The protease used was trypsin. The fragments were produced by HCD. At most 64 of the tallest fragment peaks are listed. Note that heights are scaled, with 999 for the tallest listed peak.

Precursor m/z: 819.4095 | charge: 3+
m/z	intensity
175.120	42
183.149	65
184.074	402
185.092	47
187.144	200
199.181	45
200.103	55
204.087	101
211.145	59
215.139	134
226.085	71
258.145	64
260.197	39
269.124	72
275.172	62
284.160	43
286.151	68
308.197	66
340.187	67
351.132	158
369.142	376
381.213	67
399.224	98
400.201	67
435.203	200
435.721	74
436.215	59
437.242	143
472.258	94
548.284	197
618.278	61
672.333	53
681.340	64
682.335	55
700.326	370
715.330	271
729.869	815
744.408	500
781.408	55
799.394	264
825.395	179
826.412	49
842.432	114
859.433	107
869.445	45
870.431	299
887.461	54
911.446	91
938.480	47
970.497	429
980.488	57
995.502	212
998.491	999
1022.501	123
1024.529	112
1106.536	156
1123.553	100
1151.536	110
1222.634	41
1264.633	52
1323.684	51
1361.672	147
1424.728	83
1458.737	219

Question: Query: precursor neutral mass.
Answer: Take the m/z, subtract 1.00728, multiply what remains by 3, and you get 2455.207 Da.

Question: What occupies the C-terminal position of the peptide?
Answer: K (lysine).

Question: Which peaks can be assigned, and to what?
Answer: 275.172: y(2); 435.203: y(3); 548.284: y(4); 744.408: y(6); 859.433: y(7); 1022.501: y(8); 1151.536: y(9); 1264.633: y(10); 1361.672: y(11); 681.340: y(11)++; 1458.737: y(12); 729.869: y(12)++; 286.151: b(2); 700.326: b(6); 799.394: b(7); 400.201: b(7)++; 870.431: b(8); 435.721: b(8)++; 998.491: b(9); 258.145: y(2)-NH3; 672.333: y(11)-H2O++; 269.124: b(2)-NH3; 980.488: b(9)-H2O; 842.432: a(8); 970.497: a(9); 183.149: PL-CO internal; 185.092: PS internal; 200.103: AQ internal; 211.145: PL internal; 308.197: PPL internal; 340.187: PLE internal; 437.242: PPLE internal; 618.278: PLEYD internal; 715.330: PPLEYD internal

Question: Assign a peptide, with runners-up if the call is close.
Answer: ERPSTEVAQPPLEYDPVLC[Carbamidomethyl]QK (99%)

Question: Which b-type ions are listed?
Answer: b2, b6, b7, b8 and b9.

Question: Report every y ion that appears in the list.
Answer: y2, y3, y4, y6, y7, y8, y9, y10, y11 and y12.

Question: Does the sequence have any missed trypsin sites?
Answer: None present.

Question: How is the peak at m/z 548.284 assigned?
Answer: m/z 548.284, ion y(4), the last 4 residues (LCQK), charge 1+.